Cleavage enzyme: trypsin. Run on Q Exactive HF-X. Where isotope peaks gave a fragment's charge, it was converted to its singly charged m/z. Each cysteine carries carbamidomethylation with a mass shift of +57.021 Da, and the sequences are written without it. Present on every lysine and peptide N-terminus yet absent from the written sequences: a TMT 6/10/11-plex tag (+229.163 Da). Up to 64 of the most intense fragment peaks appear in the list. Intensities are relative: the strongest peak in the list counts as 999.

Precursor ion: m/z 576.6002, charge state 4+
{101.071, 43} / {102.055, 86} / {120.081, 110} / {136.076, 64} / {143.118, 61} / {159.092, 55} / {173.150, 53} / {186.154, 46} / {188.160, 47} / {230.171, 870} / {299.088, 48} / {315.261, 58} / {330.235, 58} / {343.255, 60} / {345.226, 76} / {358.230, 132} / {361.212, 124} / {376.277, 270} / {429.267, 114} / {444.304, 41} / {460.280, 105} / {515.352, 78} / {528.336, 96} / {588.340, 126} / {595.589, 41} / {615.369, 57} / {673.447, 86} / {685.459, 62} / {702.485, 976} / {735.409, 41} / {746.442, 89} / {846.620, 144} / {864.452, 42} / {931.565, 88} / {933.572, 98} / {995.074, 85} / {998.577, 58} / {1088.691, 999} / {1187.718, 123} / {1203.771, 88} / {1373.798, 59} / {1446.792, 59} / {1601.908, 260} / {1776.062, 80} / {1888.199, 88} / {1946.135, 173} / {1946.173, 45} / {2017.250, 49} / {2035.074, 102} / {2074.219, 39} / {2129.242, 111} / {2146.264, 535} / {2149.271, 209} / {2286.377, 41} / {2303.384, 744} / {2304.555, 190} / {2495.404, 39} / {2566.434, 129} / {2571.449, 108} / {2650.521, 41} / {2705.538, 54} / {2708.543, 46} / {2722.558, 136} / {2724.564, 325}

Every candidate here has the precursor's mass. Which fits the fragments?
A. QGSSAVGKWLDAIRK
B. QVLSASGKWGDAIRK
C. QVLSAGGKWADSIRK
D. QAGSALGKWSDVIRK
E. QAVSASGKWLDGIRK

Best fit: E
Matched b and y ion counts: 3 for A, 3 for B, 3 for C, 4 for D and 11 for E.

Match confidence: 0.99
Peaks accounted for: 376.277 [y1], 702.485 [y4], 1776.062 [y12], 1946.173 [y14], 358.230 [b1], 429.267 [b2], 528.336 [b3], 615.369 [b4], 1187.718 [b8], 1373.798 [b9], 1601.908 [b11], 515.352 [y2-NH3], 685.459 [y4-NH3], 330.235 [a1], 2303.384 [precursor], 101.071 [immonium Q], 159.092 [immonium W], 230.171 [whole tag]